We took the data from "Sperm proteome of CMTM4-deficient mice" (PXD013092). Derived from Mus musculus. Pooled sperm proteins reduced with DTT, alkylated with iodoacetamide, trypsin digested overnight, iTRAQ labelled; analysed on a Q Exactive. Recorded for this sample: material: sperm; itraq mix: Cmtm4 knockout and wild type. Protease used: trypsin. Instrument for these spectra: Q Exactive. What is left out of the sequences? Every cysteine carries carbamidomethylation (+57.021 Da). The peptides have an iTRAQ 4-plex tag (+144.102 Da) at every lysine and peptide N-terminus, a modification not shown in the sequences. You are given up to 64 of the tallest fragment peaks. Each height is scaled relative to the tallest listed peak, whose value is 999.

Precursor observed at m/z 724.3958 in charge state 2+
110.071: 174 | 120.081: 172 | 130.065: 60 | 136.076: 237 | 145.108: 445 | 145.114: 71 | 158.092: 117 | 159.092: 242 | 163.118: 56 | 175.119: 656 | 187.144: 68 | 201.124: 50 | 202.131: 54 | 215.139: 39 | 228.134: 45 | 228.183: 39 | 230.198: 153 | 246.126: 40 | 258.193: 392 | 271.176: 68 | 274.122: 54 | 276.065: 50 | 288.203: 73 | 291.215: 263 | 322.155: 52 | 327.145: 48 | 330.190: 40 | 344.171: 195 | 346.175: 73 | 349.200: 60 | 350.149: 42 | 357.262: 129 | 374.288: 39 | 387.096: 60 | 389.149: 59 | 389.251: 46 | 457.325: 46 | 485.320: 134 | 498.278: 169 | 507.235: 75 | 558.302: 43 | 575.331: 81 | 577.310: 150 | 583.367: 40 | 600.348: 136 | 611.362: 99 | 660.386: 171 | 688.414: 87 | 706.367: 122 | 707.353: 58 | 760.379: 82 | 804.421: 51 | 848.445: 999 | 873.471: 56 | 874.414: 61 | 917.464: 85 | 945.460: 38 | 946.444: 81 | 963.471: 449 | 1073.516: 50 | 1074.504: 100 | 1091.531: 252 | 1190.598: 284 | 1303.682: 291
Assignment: LVQN[+0.9840]CLWTLR [secure]
Chemical formula: C62[13C]3H106N17[15N]O17S
Calculated monoisotopic mass: 1446.7775 Da
Error: -0.3 ppm
Bond coverage: 9 of 9
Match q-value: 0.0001
Observed mass: 1446.777 Da
Fragment assignments: 175.119: y1 | 288.203: y2 | 389.251: y3 | 575.331: y4 | 688.414: y5 | 848.445: y6 | 963.471: y7 | 1091.531: y8 | 1190.598: y9 | 258.193: b1 | 357.262: b2 | 485.320: b3 | 600.348: b4 | 760.379: b5 | 158.092: y1-NH3 | 271.176: y2-NH3 | 558.302: y4-NH3 | 945.460: y7-H2O | 946.444: y7-NH3 | 1073.516: y8-H2O | 1074.504: y8-NH3 | 230.198: a1 | 457.325: a3 | 187.144: int(TL-CO) | 215.139: int(TL) | 228.134: int(VQ) | 246.126: int(CL-CO) | 274.122: int(CL) | 276.065: int(N[+0.9840]C) | 389.149: int(N[+0.9840]CL) | 159.092: immonium W | 145.108: whole tag